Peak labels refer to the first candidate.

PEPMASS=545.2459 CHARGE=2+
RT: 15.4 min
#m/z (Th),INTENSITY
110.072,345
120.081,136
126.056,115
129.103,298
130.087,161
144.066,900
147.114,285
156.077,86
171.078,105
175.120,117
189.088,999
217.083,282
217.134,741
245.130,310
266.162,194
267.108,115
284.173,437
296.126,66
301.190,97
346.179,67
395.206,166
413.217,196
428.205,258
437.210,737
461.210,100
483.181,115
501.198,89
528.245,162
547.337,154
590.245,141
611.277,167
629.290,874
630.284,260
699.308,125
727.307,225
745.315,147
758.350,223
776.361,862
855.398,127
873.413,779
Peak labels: 110.072 is Imm-H, 120.081 is Imm-F, 129.103 is y1-H2O, 130.087 is y1-NH3, 147.114 is y1, 189.088 is a2, 217.083 is b2, 217.134 is int PF-CO, 245.130 is int PF, 266.162 is y2-H2O, 267.108 is int EH, 284.173 is y2, 296.126 is b3-H2O, 346.179 is int TPF, 395.206 is y3-H2O, 413.217 is y3, 428.205 is y7-H2O++, 437.210 is y7++, 461.210 is b4, 528.245 is y4, 590.245 is int PFTDE, 611.277 is y5-H2O, 629.290 is y5, 727.307 is int PFTDEH, 758.350 is y6-H2O, 776.361 is y6, 855.398 is y7-H2O, 873.413 is y7
Ranking:
  DTPFTDEHK: 99%
Precursor error: -0.2 ppm
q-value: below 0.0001
Measured neutral mass: 1088.477 Da
Residues whose order the peaks leave open: D1-T2

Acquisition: The peptides come from proteins digested with trypsin. Fragmentation technique: HCD.